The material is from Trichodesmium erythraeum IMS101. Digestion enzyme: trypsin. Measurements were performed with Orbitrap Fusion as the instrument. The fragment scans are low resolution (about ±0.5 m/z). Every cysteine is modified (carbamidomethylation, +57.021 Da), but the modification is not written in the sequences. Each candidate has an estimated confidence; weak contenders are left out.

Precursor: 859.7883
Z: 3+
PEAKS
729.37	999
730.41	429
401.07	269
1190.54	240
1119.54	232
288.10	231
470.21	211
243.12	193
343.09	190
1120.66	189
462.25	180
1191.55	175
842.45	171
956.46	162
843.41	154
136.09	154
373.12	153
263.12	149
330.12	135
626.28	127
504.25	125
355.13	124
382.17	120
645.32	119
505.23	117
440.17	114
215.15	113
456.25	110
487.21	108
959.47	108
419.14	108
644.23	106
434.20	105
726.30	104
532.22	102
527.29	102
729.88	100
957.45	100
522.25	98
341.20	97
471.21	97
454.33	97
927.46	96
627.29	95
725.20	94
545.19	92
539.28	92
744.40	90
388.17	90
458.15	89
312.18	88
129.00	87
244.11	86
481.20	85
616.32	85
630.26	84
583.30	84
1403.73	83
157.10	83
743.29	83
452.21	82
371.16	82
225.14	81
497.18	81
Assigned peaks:
y7 729.37
b4-H2O 401.07
y11 1190.54
y10 1119.54
b3 288.10
y2-NH3 243.12
y10 M+1 1120.66
y4 462.25
y11 M+1 1191.55
y8 842.45
y9 956.46
imm. Y 136.09
a5 504.25
b4 419.14
b5 532.22
b15^2 729.88
y9 M+1 957.45
a2 or y1-H2O 129.00
b2 157.10
Ranked matches:
  GVMMLPMTAGSVVLAYNLPGISDLK	strong, 90%
Chemical formula: C115H193N27O33S3
Monoisotopic mass: 2576.3416 Da
Cleavages seen: 10 of 24
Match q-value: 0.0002
From protein: Phosphate-binding protein (Tery_3534, Q10YQ2)
Species: Trichodesmium erythraeum
Measured neutral mass: 2576.343 Da
Order not fixed by the main ion series: G1-V2, P6-L14, P19-I21, S22-K25